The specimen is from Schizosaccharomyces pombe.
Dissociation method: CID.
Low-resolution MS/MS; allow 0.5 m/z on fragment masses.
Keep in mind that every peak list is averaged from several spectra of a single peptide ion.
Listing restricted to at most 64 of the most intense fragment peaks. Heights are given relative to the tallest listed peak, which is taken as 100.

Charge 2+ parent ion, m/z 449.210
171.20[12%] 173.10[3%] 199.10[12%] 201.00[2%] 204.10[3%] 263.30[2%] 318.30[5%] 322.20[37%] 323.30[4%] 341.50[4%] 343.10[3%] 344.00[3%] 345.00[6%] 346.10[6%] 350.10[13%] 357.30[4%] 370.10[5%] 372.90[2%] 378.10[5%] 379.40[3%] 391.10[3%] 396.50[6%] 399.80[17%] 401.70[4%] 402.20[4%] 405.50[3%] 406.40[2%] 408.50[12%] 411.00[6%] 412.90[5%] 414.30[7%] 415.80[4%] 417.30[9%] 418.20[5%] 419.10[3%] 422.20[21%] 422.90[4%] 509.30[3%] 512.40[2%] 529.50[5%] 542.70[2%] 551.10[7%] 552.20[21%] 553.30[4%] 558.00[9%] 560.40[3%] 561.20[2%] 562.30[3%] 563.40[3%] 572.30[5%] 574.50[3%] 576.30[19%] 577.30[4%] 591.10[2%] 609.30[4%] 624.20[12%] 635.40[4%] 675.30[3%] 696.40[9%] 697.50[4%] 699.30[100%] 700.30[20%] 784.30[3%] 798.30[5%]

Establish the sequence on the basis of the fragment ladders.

The precursor sits at m/z 449.210 with charge 2+, so the neutral mass is 896.405 Da.

Start at 19.018 (water plus a proton) and follow the y series from the C-terminus:
y2 322.20: +303.18 = perhaps F + R, or M(+15.99) + R (order unknown)
y4 552.20: +230.00 = perhaps D + D, or E + T, or M + V (order unknown)
y5 699.30: +147.10 = perhaps F, or M(+15.99)
y6 798.30: +99.00 = V
Interval from the last y ion to the full peptide (MH+): 99.11 = V

Series: b; read from: N-terminus; start: a proton (1.007):
b2 199.10: +198.09 = perhaps P + T, or V + V (order unknown)
b? 576.30: +377.20 = a gap that this step does not resolve
The last b ion falls 303.10 short of MH+ minus water, which corresponds to perhaps F + R, or M(+15.99) + R (order unknown)

That gives VV(147.10 Da)(230.00 Da)(303.18 Da); these steps do not settle the rest.

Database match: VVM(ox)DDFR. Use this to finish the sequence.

147.10 Da is M(ox), whose residues add up to 147.035.
230.00 Da is DD, whose residues add up to 230.054.
303.18 Da is FR, whose residues add up to 303.170.
Calculated mass 896.406 Da; observed 896.405 Da.

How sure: 95%
What each peak is:
m/z 171.20: a2
m/z 199.10: b2
m/z 322.20: y2
m/z 350.10: y5^2
m/z 399.80: y6^2
m/z 552.20: y4
m/z 553.30: y4 M+1
m/z 576.30: b5
m/z 577.30: b5 M+1
m/z 699.30: y5
m/z 700.30: y5 M+1
m/z 798.30: y6